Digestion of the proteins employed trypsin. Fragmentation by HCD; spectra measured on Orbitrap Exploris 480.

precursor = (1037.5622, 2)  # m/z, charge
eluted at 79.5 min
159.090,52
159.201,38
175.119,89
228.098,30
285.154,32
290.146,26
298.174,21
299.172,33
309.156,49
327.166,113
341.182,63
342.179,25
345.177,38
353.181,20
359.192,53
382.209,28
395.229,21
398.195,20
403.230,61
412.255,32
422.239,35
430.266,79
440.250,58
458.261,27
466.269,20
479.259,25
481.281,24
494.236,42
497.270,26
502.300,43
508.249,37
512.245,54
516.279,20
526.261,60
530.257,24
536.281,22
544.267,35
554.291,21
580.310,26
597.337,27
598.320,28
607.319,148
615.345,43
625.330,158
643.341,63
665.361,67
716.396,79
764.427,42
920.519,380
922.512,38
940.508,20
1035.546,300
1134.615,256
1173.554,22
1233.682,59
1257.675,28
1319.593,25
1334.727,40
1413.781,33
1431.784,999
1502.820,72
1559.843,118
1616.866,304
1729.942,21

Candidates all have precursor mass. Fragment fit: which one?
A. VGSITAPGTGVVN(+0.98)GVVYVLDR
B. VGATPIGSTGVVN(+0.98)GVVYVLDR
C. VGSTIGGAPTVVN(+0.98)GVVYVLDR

The answer is C. Matching b and y ions: 13 for A, 11 for B and 21 for C.

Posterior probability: 99%
Interpreted peaks:
- 175.119: y1
- 290.146: y2
- 298.174: internal PTV
- 299.172: internal IGGA
- 327.166: b4-18
- 345.177: b4
- 359.192: internal GSTI
- 403.230: y3
- 430.266: a5
- 440.250: b5-18
- 458.261: b5
- 497.270: b6-18
- 502.300: y4
- 554.291: b7-18
- 615.345: a8
- 625.330: b8-18
- 643.341: b8
- 665.361: y5
- 716.396: y13(2+)
- 764.427: y6
- 920.519: y8
- 940.508: b11
- 1035.546: y9
- 1134.615: y10
- 1233.682: y11
- 1334.727: y12
- 1413.781: y13-18
- 1431.784: y13
- 1502.820: y14
- 1559.843: y15
- 1616.866: y16
- 1729.942: y17